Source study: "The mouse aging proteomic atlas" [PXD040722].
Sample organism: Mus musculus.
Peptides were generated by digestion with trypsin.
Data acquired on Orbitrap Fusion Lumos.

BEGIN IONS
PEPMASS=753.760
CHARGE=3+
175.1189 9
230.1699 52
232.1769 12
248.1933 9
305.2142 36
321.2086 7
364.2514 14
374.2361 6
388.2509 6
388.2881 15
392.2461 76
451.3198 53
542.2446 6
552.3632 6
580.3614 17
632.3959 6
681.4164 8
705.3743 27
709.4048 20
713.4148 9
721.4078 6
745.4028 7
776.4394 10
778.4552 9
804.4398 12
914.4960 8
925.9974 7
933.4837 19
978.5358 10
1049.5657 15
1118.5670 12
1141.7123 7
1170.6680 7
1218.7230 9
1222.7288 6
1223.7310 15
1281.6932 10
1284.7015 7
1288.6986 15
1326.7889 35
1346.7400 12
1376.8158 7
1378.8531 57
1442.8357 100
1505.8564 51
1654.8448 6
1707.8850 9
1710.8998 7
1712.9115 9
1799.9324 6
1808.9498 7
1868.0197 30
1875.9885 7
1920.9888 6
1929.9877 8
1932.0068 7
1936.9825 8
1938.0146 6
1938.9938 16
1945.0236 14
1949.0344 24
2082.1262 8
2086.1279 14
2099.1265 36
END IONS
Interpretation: [TMTpro]-SPSEVEGQK[TMTpro]EEK[TMTpro] - confident
Bonds covered: 8 of 11; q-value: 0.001; From protein: NCK-associated protein 5 (Nckap5, E9QAE1); Location: 1857-1868; Taxon: Mus musculus; Neutral mass: 2258.258 Da; Order taken from the database: P2-E4, G7-Q8
Assignments: 451.3198 [y1], 580.3614 [y2], 709.4048 [y3], 1141.7123 [y4], 1326.7889 [y6], 1868.0197 [y11], 392.2461 [b1], 705.3743 [b4], 804.4398 [b5], 933.4837 [b6], 1118.5670 [b8], 1808.9498 [b11], 925.9974 [y11-NH3++], 364.2514 [a1], 542.2446 [int(PSEVE)], 305.2142 [intact tag]